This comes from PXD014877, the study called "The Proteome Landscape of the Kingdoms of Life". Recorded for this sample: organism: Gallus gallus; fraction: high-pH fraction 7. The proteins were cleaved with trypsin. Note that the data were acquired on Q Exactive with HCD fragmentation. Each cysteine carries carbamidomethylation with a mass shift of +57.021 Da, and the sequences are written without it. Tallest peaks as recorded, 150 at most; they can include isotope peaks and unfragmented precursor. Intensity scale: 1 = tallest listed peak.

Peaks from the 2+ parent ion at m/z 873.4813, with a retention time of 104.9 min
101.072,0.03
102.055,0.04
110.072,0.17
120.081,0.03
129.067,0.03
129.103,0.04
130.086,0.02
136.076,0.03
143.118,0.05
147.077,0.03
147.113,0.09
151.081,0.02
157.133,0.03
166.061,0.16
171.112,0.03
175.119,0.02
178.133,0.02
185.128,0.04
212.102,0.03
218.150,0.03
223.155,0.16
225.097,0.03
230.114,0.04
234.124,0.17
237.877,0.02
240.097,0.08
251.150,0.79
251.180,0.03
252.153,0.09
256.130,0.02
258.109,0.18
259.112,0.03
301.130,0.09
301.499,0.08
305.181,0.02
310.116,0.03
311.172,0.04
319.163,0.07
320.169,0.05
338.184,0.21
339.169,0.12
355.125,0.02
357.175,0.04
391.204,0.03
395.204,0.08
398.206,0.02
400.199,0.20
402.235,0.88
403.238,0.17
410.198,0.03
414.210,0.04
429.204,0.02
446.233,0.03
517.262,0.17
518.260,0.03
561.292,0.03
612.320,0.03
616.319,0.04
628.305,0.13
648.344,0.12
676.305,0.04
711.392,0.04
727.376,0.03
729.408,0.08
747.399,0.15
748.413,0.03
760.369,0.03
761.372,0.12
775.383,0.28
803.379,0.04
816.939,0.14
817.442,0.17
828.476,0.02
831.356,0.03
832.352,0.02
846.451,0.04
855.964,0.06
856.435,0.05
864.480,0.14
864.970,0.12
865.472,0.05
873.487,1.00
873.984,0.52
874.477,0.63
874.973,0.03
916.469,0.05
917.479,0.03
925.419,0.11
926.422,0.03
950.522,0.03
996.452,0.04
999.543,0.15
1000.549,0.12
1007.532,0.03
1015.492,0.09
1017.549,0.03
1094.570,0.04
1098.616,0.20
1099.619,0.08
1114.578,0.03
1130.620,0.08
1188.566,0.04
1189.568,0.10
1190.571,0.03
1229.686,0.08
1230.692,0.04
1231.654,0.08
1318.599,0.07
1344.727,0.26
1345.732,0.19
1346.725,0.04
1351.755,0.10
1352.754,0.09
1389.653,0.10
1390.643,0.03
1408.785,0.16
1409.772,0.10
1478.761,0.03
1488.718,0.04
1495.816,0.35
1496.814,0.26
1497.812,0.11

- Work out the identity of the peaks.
  147.113 y1, 218.150 y2, 305.181 y3, 402.235 y4, 517.262 y5, 616.319 y6, 729.408 y7, 828.476 y8, 999.543 y10, 1098.616 y11, 1351.755 y14, 1408.785 y15, 1495.816 y16, 748.413 y16++, 816.939 y17++, 251.150 b2, 338.184 b3, 395.204 b4, 648.344 b7, 1017.549 b11, 1130.620 b12, 1229.686 b13, 1344.727 b14, 129.103 y1-H2O, 130.086 y1-NH3, 711.392 y7-H2O, 1478.761 y16-NH3, 223.155 a2, 864.480 precursor-H2O++, 864.970 precursor-NH3++, 873.487 precursor++, 212.102 internal GPG, 225.097 internal HS, 256.130 internal PSA, 311.172 internal GPGV, 110.072 imm. H, 252.153 b2 13C, 403.238 y4 13C, 817.442 y17++ 13C, 865.472 precursor-NH3++ 13C, 873.984 precursor++ 13C, 1000.549 y10 13C, 1099.619 y11 13C, 1230.692 b13 13C, 1345.732 b14 13C, 1346.725 b14 13C2, 1352.754 y14 13C, 1496.814 y16 13C, 1497.812 y16 13C2

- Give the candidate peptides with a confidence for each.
  LHSGPGVVGNVLVDPSAK (99%)

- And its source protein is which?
  mannose-1-phosphate guanylyltransferase (GMPPB, A0A8V1ACT2, Gallus gallus), residues 232 to 249.

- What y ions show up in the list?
  y1, y2, y3, y4, y5, y6, y7, y8, y10, y11, y14, y15, y16 and y17.

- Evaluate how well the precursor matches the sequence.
  The theoretical value, m/z 873.4809, yields a relative error of +0.5 ppm.